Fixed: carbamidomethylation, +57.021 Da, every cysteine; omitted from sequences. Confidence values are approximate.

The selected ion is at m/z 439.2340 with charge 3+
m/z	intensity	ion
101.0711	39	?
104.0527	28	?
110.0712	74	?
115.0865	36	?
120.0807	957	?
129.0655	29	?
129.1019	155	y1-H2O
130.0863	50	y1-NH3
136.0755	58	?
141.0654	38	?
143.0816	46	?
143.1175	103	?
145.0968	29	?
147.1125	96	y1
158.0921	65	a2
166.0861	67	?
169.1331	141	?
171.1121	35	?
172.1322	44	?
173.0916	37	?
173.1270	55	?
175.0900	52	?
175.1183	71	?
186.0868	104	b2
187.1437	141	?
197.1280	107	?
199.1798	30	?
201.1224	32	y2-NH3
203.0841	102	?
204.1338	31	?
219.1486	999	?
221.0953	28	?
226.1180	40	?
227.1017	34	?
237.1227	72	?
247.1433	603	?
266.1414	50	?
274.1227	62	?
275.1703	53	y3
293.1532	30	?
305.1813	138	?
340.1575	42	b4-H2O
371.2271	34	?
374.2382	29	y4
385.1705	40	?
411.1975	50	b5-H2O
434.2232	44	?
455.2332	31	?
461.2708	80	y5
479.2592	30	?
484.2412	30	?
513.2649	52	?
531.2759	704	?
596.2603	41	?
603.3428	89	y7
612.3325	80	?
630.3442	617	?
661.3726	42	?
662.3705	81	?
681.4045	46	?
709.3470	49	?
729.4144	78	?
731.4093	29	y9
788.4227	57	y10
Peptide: NAATAVGGAAASVGAK
P(correct): 0.90
Elemental formula: C54H94N18O20; Monoisotopic mass: 1314.6892 Da; Precursor error: -6.8 ppm; Matched intensity: 13%; Bond coverage: 8 of 15

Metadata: Sampled organism(s): Arabidopsis thaliana. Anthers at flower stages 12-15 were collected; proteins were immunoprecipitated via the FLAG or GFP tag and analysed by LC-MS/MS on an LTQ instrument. Experimental condition: material: anthers; time: flower stage 12-15; genotype: wild type; extract: anti-FLAG immunoprecipitation. The enzyme used for digestion was trypsin. How were the spectra acquired? On LTQ, using HCD.